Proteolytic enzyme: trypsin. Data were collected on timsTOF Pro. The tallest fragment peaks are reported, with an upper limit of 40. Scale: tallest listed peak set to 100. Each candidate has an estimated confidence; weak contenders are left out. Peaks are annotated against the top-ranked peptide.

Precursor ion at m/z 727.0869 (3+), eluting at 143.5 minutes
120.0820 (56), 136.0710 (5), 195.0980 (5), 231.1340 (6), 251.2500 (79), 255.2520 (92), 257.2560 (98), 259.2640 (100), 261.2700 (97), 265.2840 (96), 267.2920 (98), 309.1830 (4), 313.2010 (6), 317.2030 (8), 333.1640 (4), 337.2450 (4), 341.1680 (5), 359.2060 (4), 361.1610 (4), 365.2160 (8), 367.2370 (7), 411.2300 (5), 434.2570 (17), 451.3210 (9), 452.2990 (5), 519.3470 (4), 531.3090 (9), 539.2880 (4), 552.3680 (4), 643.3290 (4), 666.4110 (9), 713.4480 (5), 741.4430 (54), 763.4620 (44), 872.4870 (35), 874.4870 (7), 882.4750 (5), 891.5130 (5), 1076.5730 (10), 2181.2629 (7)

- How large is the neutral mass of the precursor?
  A neutral mass of 2178.239 Da follows from (m/z − 1.00728) × 3.

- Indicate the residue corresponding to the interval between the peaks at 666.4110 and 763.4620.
  Observed 97.0510, residue mass 97.0528, matched to proline (P).

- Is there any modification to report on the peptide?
  Yes. To report: a TMTpro tag on the N-terminus and a TMTpro tag on K14.

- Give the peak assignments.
  y1 +K[TMTpro] (451.3210); y2 +T (552.3680); y3 +N (666.4110); y4 +P (763.4620); y5 +Q (891.5130); b1 +[TMTpro]-E (434.2570); b2 +P (531.3090); b4 +PL (741.4430); b5 +M (872.4870); b7 +FG (1076.5730); y5-17 (874.4870); a4 (713.4480); PPLMFG internal (643.3290); imm F (120.0820)

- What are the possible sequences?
  [TMTpro]-EPPLMFGVLQPNTK[TMTpro], secure, 99%

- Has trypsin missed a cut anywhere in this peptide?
  No.

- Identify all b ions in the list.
  b1, b2, b4, b5 and b7.

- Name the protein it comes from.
  Adipocyte plasma membrane-associated protein (Apmap, G3H6Z8), residues 73 to 86.